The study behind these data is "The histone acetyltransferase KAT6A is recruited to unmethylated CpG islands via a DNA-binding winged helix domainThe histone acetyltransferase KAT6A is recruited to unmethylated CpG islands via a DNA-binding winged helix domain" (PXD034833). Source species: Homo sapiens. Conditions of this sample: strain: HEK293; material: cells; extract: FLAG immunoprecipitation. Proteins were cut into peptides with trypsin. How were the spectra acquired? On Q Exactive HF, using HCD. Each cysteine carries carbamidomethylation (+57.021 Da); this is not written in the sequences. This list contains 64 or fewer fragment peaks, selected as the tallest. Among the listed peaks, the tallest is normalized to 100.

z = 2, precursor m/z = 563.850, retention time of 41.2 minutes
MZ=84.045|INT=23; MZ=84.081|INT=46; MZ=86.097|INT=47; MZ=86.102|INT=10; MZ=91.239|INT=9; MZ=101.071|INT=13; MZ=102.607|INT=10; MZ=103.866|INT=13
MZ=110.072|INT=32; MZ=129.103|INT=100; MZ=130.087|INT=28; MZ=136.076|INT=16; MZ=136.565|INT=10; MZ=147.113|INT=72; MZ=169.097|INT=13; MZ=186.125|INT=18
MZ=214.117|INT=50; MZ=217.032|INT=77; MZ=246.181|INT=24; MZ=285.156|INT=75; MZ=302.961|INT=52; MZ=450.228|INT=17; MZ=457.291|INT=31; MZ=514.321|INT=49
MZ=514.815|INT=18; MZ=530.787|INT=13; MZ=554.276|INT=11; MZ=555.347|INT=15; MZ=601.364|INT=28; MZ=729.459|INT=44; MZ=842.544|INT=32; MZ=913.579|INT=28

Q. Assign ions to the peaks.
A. {"y1 +K": 147.113, "y2 +V": 246.181, "y5 +NLQ": 601.364, "y6 +K": 729.459, "y7 +L": 842.544, "y8 +A": 913.579, "y8^2": 457.291, "y9^2 +N": 514.321, "b2 +VN": 214.117, "b3 +A": 285.156, "y1-H2O": 129.103, "y1-NH3": 130.087, "a2": 186.125, "immonium Q-NH3": 84.045, "immonium K-NH3": 84.081, "immonium L/I": 86.097, "immonium Q": 101.071}

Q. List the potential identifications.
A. VNALKNLQVK (confident)